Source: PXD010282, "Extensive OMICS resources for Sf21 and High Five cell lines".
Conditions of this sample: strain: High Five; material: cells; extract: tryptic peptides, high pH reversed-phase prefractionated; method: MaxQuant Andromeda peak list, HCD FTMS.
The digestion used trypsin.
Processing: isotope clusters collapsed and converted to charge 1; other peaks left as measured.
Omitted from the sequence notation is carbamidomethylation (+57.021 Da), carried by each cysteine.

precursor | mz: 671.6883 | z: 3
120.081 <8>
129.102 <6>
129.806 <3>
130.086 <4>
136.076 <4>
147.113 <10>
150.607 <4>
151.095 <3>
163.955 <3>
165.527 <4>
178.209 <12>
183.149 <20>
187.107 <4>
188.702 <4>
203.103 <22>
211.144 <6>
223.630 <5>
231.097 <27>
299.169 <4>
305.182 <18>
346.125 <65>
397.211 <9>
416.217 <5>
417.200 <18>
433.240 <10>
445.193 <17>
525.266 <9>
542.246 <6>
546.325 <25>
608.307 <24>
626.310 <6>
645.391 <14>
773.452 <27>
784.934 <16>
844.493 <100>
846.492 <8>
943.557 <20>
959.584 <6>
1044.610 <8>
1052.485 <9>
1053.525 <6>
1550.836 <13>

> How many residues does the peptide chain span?
It contains 19 residues.

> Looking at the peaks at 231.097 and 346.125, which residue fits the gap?
The observed gap, 115.028, agrees with the residue mass of aspartate (D), 115.027.

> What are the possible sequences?
TEDVPLGEQTVAQVLQSAK, near certain

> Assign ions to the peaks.
y_1-H2O at 129.10, y_1-NH3 at 130.09, y_1 at 147.11, int(PL-CO) at 183.15, a_2 at 203.10, int(PL) at 211.14, b_2 at 231.10, int(VAQ) at 299.17, y_3 at 305.18, b_3 at 346.13, int(PLGE) at 397.21, y_4-NH3 at 416.22, a_4 at 417.20, y_4 at 433.24, b_4 at 445.19, int(PLGEQ) at 525.27, b_5 at 542.25, y_5 at 546.33, int(PLGEQT) at 626.31, y_6 at 645.39, y_7 at 773.45, y_15^2+ at 784.93, y_8 at 844.49, y_9 at 943.56, y_10 at 1044.61, b_10-H2O at 1052.49

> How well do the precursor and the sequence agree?
theoretical_mz=671.6881; error=+0.2 ppm.